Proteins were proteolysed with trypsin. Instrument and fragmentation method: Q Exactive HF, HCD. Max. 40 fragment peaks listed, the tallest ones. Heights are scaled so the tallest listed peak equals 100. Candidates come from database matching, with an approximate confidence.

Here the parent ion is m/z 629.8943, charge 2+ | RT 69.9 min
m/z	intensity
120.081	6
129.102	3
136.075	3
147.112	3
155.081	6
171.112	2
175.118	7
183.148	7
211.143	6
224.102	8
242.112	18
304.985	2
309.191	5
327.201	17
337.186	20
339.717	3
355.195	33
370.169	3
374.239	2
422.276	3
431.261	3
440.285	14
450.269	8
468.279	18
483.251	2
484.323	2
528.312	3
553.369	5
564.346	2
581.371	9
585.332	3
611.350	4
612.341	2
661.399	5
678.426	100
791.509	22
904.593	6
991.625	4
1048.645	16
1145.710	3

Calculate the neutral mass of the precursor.
Take the m/z, subtract 1.00728, multiply what remains by 2, and you get 1257.774 Da.

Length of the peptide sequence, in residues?
12 residues long.

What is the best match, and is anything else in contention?
IPGSIIPPPLVR
Match confidence: 0.99

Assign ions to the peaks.
  155.08 int PG
  175.12 y1
  183.15 a2
  211.14 b2
  224.10 int PGS-H2O
  242.11 int PGS
  327.20 a4
  337.19 b4-H2O
  339.72 y6²⁺
  355.20 b4
  440.29 a5
  450.27 b5-H2O
  468.28 b5
  484.32 y4
  564.35 y5-NH3
  661.40 y6-NH3
  791.51 y7
  904.59 y8
  991.63 y9
  1048.65 y10

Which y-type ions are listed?
y1, y4, y6, y7, y8, y9 and y10.